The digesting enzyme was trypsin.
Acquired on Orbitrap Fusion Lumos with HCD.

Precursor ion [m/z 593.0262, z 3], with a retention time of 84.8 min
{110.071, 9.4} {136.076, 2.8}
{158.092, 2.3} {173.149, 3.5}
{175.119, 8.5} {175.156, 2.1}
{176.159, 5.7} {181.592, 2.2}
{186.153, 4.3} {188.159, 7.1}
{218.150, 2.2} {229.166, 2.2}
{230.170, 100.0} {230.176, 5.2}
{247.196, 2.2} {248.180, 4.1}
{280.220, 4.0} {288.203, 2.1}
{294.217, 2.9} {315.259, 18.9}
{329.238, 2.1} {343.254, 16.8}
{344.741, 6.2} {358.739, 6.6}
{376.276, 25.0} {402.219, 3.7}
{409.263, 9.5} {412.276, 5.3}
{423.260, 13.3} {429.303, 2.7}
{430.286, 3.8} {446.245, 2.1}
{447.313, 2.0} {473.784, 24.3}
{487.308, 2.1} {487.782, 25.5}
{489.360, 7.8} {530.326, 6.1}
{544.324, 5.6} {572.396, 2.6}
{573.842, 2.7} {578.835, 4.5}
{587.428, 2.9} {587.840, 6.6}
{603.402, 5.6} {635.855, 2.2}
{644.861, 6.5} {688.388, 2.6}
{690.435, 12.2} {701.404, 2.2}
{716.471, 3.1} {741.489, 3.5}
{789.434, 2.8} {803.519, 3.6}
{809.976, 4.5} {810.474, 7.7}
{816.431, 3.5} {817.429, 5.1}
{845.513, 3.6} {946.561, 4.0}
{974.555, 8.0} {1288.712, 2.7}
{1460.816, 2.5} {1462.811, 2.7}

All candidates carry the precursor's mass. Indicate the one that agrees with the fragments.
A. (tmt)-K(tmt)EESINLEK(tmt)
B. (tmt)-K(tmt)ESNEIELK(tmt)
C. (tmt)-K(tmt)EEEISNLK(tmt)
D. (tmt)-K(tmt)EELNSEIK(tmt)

C, i.e. (tmt)-K(tmt)EEEISNLK(tmt).

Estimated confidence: confident, 99%
Fragment annotation: 230.170 = whole tag; 487.782 = b4++; 376.276 = y1+; 423.260 = b3++; 690.435 = y4+; 974.555 = b4+; 489.360 = y2+; 587.840 = b6++; 358.739 = b2++; 644.861 = b7++; 544.324 = b5++; 603.402 = y3+; 578.835 = b6-H2O++; 946.561 = a4+; 845.513 = b3+; 803.519 = y5+; 716.471 = b2+; 587.428 = b1+; 294.217 = b1++; 1288.712 = b7+; 635.855 = b7-H2O++; 701.404 = b8++